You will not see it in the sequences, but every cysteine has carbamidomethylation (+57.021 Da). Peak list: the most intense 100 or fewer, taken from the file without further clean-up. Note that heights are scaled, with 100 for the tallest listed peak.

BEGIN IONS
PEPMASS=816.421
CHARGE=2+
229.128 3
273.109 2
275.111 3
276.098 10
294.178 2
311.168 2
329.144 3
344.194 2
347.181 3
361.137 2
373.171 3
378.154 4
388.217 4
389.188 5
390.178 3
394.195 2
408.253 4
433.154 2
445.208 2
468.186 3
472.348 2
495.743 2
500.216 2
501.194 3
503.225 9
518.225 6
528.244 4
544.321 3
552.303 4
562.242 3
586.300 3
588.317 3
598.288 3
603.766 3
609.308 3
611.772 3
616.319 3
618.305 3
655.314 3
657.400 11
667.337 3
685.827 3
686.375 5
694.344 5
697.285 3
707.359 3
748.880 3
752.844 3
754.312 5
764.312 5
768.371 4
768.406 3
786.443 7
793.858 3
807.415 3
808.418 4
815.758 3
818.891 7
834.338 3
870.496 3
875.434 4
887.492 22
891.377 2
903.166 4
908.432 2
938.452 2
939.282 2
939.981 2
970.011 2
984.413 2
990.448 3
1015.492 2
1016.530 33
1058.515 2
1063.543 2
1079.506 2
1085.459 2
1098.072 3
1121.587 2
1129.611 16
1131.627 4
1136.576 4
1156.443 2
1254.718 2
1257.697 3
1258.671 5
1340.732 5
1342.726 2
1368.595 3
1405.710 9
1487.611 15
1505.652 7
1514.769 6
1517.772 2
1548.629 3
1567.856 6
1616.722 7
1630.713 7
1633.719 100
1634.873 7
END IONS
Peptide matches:
1. VQM[Oxidation]QLETELQQLR (confidence 99%)
Theoretical neutral mass: 1630.8349 Da
Protein: Coiled-coil domain-containing protein 136 (Ccdc136, Q3TVA9)
Taxon: Mus musculus
Measured neutral mass: 1630.827 Da
Order taken from the database: V1-M3, Q10-R13
Marked peaks: y4 = 544.32 | y5 = 657.40 | y6 = 786.44 | y7 = 887.49 | y8 = 1016.53 | y9 = 1129.61 | y10 = 1257.70 | b4 = 503.23 | b5 = 616.32 | y11-17^2 = 694.34 | y12-18 = 1514.77 | b3-64 = 311.17 | b5-18 = 598.29 | a5 = 588.32 | p-18^2 = 807.42 | internal-M[Oxidation]QLE = 518.23

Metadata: The sample was taken from Mus musculus. Experimental condition: material: sperm from caudal epididymis; time: 8 weeks old; multiplexed genotypes: Tmem232 knockout and wild type. Protein digestion was performed with trypsin. Acquisition was done on timsTOF Pro. Processing: isotope clusters collapsed and converted to charge 1; other peaks left as measured.